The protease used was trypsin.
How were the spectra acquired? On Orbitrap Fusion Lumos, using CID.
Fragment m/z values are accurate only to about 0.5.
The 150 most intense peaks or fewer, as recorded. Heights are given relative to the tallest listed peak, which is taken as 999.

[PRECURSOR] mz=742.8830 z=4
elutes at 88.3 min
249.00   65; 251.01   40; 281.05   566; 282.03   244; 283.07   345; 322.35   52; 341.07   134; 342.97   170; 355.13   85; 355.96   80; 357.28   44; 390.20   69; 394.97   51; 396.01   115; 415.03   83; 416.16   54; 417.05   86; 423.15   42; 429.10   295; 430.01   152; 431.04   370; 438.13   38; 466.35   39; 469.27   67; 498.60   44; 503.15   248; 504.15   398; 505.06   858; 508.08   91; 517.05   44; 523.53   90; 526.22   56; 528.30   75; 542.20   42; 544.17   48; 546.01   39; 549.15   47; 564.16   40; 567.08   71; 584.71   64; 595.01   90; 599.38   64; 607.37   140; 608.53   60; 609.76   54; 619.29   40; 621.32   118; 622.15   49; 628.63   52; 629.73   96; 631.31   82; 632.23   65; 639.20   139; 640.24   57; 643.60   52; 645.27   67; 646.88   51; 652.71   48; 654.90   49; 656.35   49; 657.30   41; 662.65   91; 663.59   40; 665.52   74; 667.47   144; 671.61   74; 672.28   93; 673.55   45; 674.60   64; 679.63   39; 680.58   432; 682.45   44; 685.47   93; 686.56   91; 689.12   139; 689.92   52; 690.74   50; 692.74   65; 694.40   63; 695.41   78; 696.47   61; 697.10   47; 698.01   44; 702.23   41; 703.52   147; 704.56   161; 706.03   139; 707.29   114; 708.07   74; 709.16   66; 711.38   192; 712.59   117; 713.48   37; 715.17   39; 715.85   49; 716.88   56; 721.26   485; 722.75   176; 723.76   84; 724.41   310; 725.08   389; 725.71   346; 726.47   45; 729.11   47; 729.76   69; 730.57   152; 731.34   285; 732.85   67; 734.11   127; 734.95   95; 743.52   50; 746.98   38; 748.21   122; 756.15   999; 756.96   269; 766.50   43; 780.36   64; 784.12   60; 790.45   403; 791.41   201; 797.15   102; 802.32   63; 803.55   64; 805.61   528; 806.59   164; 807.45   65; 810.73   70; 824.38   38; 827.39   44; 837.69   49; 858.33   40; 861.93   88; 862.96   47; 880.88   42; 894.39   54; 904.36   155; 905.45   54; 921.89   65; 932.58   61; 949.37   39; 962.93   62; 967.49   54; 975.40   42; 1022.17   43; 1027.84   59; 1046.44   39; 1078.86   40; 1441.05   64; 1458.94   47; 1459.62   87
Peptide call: EAIETIVAAM[Oxidation]SNLVPPVELANPENQFR, 90%
Modified residues: oxidation on M10 | Molecular formula: C130H210N34O43S | Monoisotopic mass: 2967.5012 Da | Error: +0.6 ppm | Share of listed intensity explained: 21% | Protein's organism: Homo sapiens
Peak annotations: [(564.16, "y4"), (283.07, "y4^2"), (790.45, "y6"), (904.36, "y7"), (975.40, "y8"), (707.29, "y12^2"), (756.15, "y13^2"), (805.61, "y14^2"), (861.93, "y15^2"), (544.17, "b5"), (827.39, "b8"), (680.58, "b13^2"), (639.20, "b6-18"), (640.24, "b6-18+i"), (791.41, "y6+i"), (905.45, "y7+i")]